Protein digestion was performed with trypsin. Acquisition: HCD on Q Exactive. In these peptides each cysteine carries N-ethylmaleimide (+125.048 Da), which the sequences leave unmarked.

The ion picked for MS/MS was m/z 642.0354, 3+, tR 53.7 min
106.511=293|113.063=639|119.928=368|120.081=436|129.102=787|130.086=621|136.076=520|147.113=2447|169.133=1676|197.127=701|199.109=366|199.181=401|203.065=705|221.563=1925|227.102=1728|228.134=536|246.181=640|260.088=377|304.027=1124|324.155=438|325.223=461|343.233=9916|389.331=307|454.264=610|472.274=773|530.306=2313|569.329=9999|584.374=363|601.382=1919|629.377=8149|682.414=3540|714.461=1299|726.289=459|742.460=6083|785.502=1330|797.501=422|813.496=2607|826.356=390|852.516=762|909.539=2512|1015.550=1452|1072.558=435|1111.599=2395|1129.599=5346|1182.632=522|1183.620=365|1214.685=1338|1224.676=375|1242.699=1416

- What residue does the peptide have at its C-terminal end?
  Residue: lysine (K).

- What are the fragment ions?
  [(129.102, "y1-H2O+"), (130.086, "y1-NH3+"), (136.076, "imm Y"), (147.113, "y1+"), (169.133, "internal PV-CO"), (197.127, "internal PV"), (199.109, "internal PE-CO"), (203.065, "internal SD"), (227.102, "internal PE"), (228.134, "internal GGL"), (246.181, "y2+"), (260.088, "internal SDG"), (324.155, "internal PEP"), (325.223, "y3-H2O+"), (343.233, "y3+"), (454.264, "y4-H2O+"), (472.274, "y4+"), (530.306, "b4+"), (569.329, "y5+"), (601.382, "a5+"), (629.377, "b5+"), (682.414, "y6+"), (714.461, "a6+"), (742.460, "b6+"), (785.502, "a7+"), (813.496, "b7+"), (852.516, "y8+"), (909.539, "y9+"), (1015.550, "b9+"), (1111.599, "y11+"), (1129.599, "b11+"), (1182.632, "y12+"), (1224.676, "b12-H2O+")]

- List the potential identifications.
  RPLYVIASDGGLLPEPVK
Estimated confidence: confident, 99%